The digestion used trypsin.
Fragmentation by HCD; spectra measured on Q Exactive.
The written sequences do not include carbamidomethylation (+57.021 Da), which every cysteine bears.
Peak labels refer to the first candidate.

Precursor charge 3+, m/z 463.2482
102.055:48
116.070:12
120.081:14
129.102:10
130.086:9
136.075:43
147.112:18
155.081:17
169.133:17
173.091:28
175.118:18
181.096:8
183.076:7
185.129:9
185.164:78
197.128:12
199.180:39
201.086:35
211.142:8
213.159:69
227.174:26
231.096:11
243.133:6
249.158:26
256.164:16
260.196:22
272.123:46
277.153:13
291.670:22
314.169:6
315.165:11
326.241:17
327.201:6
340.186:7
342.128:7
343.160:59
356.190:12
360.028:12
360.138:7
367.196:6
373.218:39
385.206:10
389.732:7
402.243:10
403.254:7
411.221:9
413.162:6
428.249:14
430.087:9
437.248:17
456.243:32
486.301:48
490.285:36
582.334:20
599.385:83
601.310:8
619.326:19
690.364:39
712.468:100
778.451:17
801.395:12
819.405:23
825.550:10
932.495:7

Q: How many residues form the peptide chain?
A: It has 13 residues.

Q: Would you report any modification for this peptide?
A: Yes. To report: methylation on E11.

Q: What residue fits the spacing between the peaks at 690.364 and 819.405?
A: Gap 129.041: glutamate (E), residue mass 129.043.

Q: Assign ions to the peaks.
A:
ion	m/z
y1	147.112
y2	260.196
y3	403.254
y4	490.285
y5	619.326
y6	690.364
y7	819.405
y8	932.495
b2	201.086
b3	272.123
b4	343.160
b5	456.243
y1-18	129.102
y1-17	130.086
y5-18	601.310
y7-18	801.395
b2-18	183.076
a2	173.091
a4	315.165
a5	428.249
internal AAI	256.164
internal IEA	314.169
internal ESE(me)-18	342.128
internal ESE(me)	360.138
internal EAAI	385.206
immonium E	102.055

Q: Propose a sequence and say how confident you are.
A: {"AEAAIIEAESE(me)IK": "90%"}

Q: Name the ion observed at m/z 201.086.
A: m/z 201.086 is b2: the first 2 residues (AE), charge 1+.

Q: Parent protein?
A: Major vault protein beta (mvpB, P54659, Dictyostelium discoideum), residues 716 to 728.

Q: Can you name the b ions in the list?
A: b2, b3, b4 and b5.